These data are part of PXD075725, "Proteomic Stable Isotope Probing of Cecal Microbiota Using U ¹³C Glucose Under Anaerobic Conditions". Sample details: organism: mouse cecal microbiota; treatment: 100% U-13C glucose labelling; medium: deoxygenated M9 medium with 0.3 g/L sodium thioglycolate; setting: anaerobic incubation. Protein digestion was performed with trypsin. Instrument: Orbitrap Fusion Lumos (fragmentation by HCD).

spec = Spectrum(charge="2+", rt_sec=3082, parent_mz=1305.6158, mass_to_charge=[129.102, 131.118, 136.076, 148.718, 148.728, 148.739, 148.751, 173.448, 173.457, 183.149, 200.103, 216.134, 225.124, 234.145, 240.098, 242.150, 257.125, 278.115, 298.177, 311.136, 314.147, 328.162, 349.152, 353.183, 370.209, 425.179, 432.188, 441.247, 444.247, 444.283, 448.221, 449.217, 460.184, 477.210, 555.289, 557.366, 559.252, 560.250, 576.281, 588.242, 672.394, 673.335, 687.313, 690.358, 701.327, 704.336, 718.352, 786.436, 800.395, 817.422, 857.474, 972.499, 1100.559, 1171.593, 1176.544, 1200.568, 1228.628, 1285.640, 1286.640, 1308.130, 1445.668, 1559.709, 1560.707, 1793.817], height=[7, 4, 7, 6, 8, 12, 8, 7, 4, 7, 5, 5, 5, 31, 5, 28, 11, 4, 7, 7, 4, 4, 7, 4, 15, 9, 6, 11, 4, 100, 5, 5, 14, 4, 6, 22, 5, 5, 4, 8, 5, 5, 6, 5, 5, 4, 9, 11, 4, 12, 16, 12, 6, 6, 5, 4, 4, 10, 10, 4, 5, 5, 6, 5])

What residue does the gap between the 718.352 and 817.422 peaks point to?
A gap of 99.070 fits valine (V), residue mass 99.068.

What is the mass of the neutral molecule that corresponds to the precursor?
The expression (m/z − 1.00728) × 2 evaluates to 2609.217 Da.

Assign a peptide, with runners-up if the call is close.
IQQAGGYVSFNC[+57.0215]GGAQDANDLPISK - 99%

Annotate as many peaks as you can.
234.145: y2+
444.283: y4+
557.366: y5+
672.394: y6+
786.436: y7+
857.474: y8+
972.499: y9+
1100.559: y10+
1171.593: y11+
1228.628: y12+
1285.640: y13+
1445.668: y14+
1559.709: y15+
1793.817: y17+
242.150: b2+
370.209: b3+
441.247: b4+
555.289: b6+
718.352: b7+
817.422: b8+
129.102: y1-H2O+
216.134: y2-H2O+
225.124: b2-NH3+
353.183: b3-NH3+
701.327: b7-NH3+
800.395: b8-NH3+
690.358: a7+
200.103: int QA
257.125: int QQ
278.115: int GGY
298.177: int PIS
314.147: int QAGG
328.162: int QQA
349.152: int SFN
448.221: int VSFN
136.076: imm. Y
1286.640: y13+ isotope
1560.707: y15+ isotope

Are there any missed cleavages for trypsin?
The peptide contains none.

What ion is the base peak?
m/z 444.283 is y4+: the last 4 residues (PISK), charge 1+.

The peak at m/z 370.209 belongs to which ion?
It is b3+ at m/z 370.209: the first 3 residues (IQQ), charge 1+.